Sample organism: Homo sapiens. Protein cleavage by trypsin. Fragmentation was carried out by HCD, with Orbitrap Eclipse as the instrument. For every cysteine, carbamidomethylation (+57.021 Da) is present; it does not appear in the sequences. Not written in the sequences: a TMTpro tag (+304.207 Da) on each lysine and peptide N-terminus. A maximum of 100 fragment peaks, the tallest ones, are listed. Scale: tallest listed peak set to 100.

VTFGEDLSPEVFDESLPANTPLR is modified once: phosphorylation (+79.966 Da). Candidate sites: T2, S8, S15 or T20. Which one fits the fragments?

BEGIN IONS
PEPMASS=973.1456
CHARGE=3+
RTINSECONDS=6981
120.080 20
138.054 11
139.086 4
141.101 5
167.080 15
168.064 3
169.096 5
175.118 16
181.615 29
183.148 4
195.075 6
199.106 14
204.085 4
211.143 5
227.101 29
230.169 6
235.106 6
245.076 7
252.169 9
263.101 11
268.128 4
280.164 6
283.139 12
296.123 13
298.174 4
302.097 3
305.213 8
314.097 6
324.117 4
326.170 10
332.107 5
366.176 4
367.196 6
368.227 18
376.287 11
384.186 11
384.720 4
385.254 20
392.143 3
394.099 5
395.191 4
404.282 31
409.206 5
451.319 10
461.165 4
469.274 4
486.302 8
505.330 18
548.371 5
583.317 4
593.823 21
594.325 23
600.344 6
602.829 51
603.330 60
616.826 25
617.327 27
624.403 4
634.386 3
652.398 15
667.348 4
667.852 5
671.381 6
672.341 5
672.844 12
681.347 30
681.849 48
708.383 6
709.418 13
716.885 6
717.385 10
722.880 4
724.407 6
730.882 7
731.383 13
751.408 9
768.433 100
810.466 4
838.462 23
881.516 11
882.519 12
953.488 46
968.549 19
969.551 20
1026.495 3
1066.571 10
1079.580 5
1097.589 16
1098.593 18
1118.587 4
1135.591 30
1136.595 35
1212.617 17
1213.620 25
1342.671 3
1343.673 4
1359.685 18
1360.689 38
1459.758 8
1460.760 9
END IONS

A fit to b2 at 505.330, b5 at 838.462 and b6 at 953.488 is obtained with S8 and not with T2. Localization to S8 is in line with y9 at 968.549, y11 at 1212.617 and y12 at 1359.685; localization to S15 is not. The signal assigned to y7 at 768.433, y9 at 968.549 and y12 at 1359.685 is compatible with S8 and not with T20. The modification sits at S8, so the peptide is VTFGEDLS[Phospho]PEVFDESLPANTPLR.

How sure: confident
Ions assigned: y7 (768.43), b6 (953.49), b8-H3PO4 M+1 (1136.60), b1 (404.28), b8-H3PO4 (1135.59), y11 M+1 (1213.62), internal PANTPL (594.33), b5 (838.46), immonium F (120.08), y9 M+1 (969.55), y3 (385.25), y9 (968.55), y12 (1359.69), b2 (505.33), y10 M+1 (1098.59), y3-NH3 (368.23), y11 (1212.62), y10 (1097.59), y1 (175.12), b3 (652.40), b4 (709.42), y8 M+1 (882.52), internal PAN (283.14), internal PANT (384.19), a1 (376.29), y8 (881.52), b7 (1066.57), internal PEV (326.17), y7-NH3 (751.41), b11-H3PO4 (1460.76), whole tag (305.21), y4 (486.30), internal DES-H2O (314.10), internal SLP-H2O (280.16), y5 (600.34), y6 (671.38), y10-H2O (1079.58), internal DES (332.11), internal S[Phospho]PE (394.10), internal SLP (298.17), a3 (624.40), y4-NH3 (469.27), a5 (810.47), y5-NH3 (583.32), y7++ (384.72), internal GED (302.10), b3-H2O (634.39), internal FDE (392.14)